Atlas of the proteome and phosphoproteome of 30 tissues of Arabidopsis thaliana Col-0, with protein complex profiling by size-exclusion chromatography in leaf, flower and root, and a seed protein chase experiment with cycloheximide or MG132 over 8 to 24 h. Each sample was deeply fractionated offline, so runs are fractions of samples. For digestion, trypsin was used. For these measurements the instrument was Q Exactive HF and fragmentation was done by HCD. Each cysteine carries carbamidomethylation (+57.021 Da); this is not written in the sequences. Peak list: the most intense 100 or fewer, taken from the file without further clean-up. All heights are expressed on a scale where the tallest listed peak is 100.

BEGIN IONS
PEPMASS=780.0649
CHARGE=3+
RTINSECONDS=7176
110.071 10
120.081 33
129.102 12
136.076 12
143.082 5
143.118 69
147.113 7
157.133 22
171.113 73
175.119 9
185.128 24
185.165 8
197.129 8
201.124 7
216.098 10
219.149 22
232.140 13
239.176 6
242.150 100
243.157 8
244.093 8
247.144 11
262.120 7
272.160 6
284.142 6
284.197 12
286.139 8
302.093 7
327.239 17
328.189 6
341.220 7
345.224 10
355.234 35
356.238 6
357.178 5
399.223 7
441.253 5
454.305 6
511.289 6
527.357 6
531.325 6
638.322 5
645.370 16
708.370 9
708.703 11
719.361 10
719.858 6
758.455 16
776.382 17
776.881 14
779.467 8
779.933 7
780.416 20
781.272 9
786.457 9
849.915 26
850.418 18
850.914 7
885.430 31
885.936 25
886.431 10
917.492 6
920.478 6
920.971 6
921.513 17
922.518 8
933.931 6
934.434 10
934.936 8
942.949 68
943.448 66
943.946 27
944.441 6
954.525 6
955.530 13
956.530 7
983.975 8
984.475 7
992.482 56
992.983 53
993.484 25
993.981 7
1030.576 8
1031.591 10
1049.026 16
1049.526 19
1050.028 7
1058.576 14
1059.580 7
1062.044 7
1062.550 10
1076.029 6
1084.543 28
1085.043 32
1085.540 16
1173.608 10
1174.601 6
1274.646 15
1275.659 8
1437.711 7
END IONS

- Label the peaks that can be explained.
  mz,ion
175.119,y1
232.140,y2
345.224,y3
531.325,y5
645.370,y6
758.455,y7
921.513,y8
1058.576,y9
1173.608,y10
1274.646,y11
1437.711,y12
719.361,y12(2+)
776.382,y13(2+)
849.915,y14(2+)
885.430,y15(2+)
942.949,y16(2+)
992.482,y17(2+)
1049.026,y18(2+)
1084.543,y19(2+)
171.113,b2
242.150,b3
355.234,b4
454.305,b5
934.434,y16-17(2+)
983.975,y17-17(2+)
1076.029,y19-17(2+)
143.118,a2
327.239,a4
157.133,internal AL-28
185.128,internal AL
262.120,internal FN
284.197,internal VAL
286.139,internal VDA
328.189,internal LVD
399.223,internal ALVD
110.071,imm(H)
120.081,imm(F)
136.076,imm(Y)
356.238,b4 M+1
719.858,y12(2+) M+1
776.881,y13(2+) M+1
850.418,y14(2+) M+1
850.914,y14(2+) M+2
885.936,y15(2+) M+1
886.431,y15(2+) M+2
922.518,y8 M+1
934.936,y16-17(2+) M+1
943.448,y16(2+) M+1
943.946,y16(2+) M+2
944.441,y16(2+) M+3
984.475,y17-17(2+) M+1
992.983,y17(2+) M+1
993.484,y17(2+) M+2
993.981,y17(2+) M+3
1049.526,y18(2+) M+1
1050.028,y18(2+) M+2
1059.580,y9 M+1
1085.043,y19(2+) M+1
1085.540,y19(2+) M+2
1275.659,y11 M+1

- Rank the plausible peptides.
  AVALVDAFNYTDHYLNSVLGR - high